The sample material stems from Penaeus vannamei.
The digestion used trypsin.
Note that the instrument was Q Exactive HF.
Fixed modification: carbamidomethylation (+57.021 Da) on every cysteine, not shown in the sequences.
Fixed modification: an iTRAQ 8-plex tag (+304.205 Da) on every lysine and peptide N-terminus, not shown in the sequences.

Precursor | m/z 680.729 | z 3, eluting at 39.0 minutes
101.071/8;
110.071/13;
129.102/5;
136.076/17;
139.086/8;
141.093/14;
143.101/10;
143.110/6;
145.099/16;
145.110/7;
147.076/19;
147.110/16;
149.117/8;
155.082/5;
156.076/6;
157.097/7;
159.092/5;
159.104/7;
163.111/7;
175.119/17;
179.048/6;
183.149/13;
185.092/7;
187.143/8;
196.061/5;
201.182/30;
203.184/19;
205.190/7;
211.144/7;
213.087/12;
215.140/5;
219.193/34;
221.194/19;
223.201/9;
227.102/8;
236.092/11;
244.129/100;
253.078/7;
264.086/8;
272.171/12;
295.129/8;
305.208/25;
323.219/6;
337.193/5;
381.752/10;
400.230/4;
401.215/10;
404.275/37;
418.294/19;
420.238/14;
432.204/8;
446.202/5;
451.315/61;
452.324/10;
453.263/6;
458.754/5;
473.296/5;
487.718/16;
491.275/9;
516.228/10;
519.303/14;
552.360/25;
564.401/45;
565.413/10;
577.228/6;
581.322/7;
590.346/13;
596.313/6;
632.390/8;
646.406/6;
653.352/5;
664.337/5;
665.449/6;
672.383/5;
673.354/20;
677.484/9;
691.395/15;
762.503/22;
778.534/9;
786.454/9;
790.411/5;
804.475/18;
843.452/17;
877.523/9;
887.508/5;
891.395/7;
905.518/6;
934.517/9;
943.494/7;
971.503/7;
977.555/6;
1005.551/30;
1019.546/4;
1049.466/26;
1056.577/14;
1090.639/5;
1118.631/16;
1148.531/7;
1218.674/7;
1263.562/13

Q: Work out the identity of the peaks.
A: 451.32 (y1), 564.40 (y2), 677.48 (y3), 778.53 (y4), 491.28 (b2), 590.35 (b3), 691.40 (b4), 804.48 (b5), 905.52 (b6), 1118.63 (y8-NH3), 786.45 (b5-H2O), 887.51 (b6-H2O), 877.52 (a6)

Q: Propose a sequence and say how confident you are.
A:
- GEVTITNDGATILK: firm